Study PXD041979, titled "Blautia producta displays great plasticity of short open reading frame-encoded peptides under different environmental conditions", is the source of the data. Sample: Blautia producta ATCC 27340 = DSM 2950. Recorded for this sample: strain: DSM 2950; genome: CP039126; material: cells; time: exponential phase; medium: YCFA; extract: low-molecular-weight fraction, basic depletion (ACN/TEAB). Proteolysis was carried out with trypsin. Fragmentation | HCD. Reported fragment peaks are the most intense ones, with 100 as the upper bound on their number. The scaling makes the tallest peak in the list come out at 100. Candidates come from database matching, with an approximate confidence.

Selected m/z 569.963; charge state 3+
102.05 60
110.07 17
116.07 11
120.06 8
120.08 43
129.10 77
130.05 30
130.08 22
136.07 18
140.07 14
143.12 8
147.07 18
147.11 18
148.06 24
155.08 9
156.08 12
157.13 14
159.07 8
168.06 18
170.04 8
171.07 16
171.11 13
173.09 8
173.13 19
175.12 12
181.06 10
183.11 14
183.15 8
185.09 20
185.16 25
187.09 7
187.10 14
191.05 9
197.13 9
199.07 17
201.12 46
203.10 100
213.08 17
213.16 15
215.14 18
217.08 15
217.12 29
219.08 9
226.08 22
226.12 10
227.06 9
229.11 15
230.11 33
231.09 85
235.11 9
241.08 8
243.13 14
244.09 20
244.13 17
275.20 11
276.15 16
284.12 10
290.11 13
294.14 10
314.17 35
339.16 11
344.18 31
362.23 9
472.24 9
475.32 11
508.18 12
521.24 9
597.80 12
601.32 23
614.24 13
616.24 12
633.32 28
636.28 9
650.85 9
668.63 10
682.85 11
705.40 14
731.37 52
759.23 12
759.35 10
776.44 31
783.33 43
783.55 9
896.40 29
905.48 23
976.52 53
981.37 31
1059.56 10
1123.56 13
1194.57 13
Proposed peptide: TELVAAM(+15.99)AEATELSKK
P(correct): 0.90
PTMs: oxidation on M7
Formula: C72H126N18O27S
Cleavages seen: 13 of 15
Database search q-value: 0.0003
Taxon: Blautia producta
Neutral mass: 1706.867 Da
Stretches of unproven order: T1-E2, T11-E12
Ions assigned:
102.05	imm E
129.10	y1-H2O
130.08	y1-NH3
147.11	y1
203.10	a2
213.08	b2-H2O
231.09	b2
275.20	y2
290.11	AAM(+15.99) internal
344.18	b3
362.23	y3
475.32	y4
597.80	y11 2+
601.32	y12-CH4SO 2+
633.32	y12 2+
650.85	y13-CH4SO 2+
682.85	y13 2+
705.40	y6
776.44	y7
905.48	y8
976.52	y9
1059.56	y10-CH4SO
1123.56	y10